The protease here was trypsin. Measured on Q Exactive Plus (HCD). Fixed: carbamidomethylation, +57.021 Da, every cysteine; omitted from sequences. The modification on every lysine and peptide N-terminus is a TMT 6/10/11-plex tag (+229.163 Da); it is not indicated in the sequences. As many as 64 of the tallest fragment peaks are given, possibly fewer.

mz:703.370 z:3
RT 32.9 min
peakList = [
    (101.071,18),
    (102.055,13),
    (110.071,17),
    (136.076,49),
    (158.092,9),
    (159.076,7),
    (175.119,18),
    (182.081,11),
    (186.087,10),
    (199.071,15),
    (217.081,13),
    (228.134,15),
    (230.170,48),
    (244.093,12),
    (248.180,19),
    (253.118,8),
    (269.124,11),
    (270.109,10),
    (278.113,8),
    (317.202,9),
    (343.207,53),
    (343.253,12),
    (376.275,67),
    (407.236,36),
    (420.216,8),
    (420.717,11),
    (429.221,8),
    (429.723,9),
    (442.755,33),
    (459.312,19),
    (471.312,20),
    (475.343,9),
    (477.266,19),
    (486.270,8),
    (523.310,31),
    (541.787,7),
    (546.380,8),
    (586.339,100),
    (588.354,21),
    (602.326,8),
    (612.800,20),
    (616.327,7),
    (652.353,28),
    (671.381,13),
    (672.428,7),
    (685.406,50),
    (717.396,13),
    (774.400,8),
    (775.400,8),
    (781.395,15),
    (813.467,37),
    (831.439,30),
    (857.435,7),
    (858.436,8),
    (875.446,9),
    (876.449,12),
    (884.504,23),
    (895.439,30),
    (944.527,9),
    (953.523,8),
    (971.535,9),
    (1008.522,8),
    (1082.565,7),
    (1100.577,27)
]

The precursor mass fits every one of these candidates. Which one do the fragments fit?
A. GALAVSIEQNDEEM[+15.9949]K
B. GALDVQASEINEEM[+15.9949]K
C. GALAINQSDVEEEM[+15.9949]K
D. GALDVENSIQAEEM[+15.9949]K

Best fit: B
The matched b and y ions number 5 for A, 14 for B, 5 for C and 7 for D.

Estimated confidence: confident
Fragment annotation:
376.275,y1+ +K
523.310,y2+ +M[+15.9949]
652.353,y3+ +E
781.395,y4+ +E
895.439,y5+ +N
1008.522,y6+ +I
612.800,y8++ +SE
471.312,b3+ +GAL
586.339,b4+ +D
685.406,b5+ +V
813.467,b6+ +Q
884.504,b7+ +A
971.535,b8+ +S
1100.577,b9+ +E
459.312,y2-CH4SO+
588.354,y3-CH4SO+
717.396,y4-CH4SO+
831.439,y5-CH4SO+
944.527,y6-CH4SO+
953.523,b8-H2O+
1082.565,b9-H2O+
101.071,immonium Q
102.055,immonium E
230.170,cleaved tag